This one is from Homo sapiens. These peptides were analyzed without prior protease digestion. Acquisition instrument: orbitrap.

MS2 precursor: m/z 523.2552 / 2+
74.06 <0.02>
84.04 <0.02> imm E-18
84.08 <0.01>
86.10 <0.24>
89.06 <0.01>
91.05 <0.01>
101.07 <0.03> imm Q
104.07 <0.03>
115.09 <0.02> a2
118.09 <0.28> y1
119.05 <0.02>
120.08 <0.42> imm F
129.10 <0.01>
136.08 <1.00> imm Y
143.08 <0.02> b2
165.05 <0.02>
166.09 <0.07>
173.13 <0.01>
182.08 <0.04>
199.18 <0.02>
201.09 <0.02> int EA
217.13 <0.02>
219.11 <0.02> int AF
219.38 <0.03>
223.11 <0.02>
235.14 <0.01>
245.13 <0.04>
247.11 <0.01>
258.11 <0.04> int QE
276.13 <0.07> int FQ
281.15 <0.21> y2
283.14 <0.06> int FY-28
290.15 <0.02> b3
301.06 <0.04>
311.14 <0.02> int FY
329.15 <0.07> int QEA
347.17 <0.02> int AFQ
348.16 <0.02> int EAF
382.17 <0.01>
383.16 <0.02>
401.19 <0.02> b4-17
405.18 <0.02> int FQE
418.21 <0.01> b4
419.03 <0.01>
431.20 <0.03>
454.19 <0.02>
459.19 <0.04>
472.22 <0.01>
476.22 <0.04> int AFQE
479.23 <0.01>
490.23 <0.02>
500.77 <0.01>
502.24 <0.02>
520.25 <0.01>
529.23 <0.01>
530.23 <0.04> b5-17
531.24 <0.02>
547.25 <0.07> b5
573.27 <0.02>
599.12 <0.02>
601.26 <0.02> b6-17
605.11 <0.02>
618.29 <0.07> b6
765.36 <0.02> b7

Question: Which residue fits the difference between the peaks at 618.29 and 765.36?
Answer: A difference of 147.07 is observed; it matches phenylalanine (F), residue mass 147.07.

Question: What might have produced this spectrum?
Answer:
1) AAFQEAFYV [firm]